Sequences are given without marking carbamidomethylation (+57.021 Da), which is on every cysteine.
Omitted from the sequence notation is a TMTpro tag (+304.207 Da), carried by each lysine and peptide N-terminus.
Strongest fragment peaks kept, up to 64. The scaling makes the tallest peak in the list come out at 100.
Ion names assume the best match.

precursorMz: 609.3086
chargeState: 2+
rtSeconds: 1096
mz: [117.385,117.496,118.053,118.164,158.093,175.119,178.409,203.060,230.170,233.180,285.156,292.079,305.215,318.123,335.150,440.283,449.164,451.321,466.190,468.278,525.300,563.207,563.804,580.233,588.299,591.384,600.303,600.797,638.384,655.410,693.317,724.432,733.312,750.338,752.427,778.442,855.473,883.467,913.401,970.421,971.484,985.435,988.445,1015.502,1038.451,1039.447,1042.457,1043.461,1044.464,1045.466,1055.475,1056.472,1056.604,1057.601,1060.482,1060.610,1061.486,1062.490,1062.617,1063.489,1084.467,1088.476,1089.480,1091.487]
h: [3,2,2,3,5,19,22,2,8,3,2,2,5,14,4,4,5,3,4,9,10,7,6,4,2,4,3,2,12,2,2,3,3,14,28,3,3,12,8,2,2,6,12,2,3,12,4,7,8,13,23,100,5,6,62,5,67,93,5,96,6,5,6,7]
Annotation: 175.119 is y1 +R | 335.150 is y2 +C | 466.190 is y3 +M | 580.233 is y4 +N | 693.317 is y5 +L | 750.338 is y6 +G | 468.278 is b1 +Y | 525.300 is b2 +G | 638.384 is b3 +L | 752.427 is b4 +N | 883.467 is b5 +M | 158.093 is y1-NH3 | 318.123 is y2-NH3 | 449.164 is y3-NH3 | 563.207 is y4-NH3 | 733.312 is y6-NH3 | 440.283 is a1 | 724.432 is a4 | 855.473 is a5 | 600.303 is p-H2O^2+ | 600.797 is p-NH3^2+ | 285.156 is int GLN | 305.215 is cleaved tag
Assignment: YGLNMCR (confident)
Modified residues: only the fixed ones
Formula: C45[13C]7H85N13[15N]2O14S2
Precursor error: +0.7 ppm
Explained intensity: 22%
Backbone bonds with an ion: 6 of 6
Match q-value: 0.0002
Protein: Small ribosomal subunit protein uS14 (RPS29, P62273)
Location: 34-40
Measured neutral mass: 1216.603 Da

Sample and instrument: The material is from Homo sapiens. The sample: strain: HCT116; material: cell lysate; extract: soluble fraction after 48-58 °C heat gradient; multiplexed treatments: water control, O-acetyl-ADP-ribose, ADP-ribose, nicotinamide, NAD, AMP (1 mM each). Proteins were digested with trypsin. The fragmentation method was HCD, and the measurements were made on Orbitrap Fusion Lumos.